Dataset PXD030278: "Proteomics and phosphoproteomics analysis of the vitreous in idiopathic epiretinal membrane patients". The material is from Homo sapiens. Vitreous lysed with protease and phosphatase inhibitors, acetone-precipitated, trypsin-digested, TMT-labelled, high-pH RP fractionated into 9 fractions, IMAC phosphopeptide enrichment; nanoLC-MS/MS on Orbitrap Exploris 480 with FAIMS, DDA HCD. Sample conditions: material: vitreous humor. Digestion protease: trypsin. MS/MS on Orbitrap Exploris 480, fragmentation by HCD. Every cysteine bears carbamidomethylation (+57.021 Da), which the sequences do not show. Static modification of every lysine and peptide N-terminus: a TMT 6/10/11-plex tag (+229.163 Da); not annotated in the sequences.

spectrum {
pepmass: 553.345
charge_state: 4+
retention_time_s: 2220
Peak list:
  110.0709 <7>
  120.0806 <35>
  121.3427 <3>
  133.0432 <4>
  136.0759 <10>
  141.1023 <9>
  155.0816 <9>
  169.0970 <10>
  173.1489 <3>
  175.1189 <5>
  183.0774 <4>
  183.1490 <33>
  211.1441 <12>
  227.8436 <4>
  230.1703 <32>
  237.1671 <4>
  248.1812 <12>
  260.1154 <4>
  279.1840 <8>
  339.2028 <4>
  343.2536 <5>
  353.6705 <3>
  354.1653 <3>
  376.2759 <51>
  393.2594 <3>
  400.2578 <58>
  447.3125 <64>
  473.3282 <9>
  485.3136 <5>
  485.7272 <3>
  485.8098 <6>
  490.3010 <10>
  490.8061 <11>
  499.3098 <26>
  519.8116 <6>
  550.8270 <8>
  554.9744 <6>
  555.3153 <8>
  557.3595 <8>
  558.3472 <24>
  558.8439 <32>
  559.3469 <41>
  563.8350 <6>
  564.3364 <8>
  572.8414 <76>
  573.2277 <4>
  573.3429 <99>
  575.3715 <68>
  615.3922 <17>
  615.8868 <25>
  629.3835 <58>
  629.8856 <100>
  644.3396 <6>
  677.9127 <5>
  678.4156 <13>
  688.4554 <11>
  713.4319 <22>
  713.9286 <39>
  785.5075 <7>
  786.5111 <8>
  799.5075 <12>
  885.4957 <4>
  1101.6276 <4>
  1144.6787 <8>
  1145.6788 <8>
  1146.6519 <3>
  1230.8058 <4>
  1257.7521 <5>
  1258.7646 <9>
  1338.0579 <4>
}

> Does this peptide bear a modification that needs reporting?
The answer is no.

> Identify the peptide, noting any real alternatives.
PKDPTFIPAPIQAK (confidence 0.99)

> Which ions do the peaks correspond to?
120.0806,immonium F
141.1023,int. PA-CO
169.0970,int. PA
183.1490,int. IP-CO
211.1441,int. IP
230.1703,whole tag
339.2028,int. PIQ
376.2759,y_1+
393.2594,y_5++
400.2578,b_3++
447.3125,y_2+
490.3010,b_5-H2O++
490.8061,b_5-H2O++ iso1
499.3098,b_5++
557.3595,y_3-H2O+
558.3472,y_3-NH3+
563.8350,b_6-H2O++
564.3364,b_6-H2O++ iso1
572.8414,b_6++
573.3429,b_6++ iso1
575.3715,y_3+
629.3835,b_7++
677.9127,b_8++
688.4554,y_4+
713.4319,b_9++
785.5075,y_5+
799.5075,b_3+
1144.6787,b_6+
1145.6788,b_6+ iso1
1257.7521,b_7+

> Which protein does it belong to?
Angiotensinogen (AGT, P01019), residues 53 to 66.

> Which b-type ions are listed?
b3, b5, b6, b7, b8 and b9.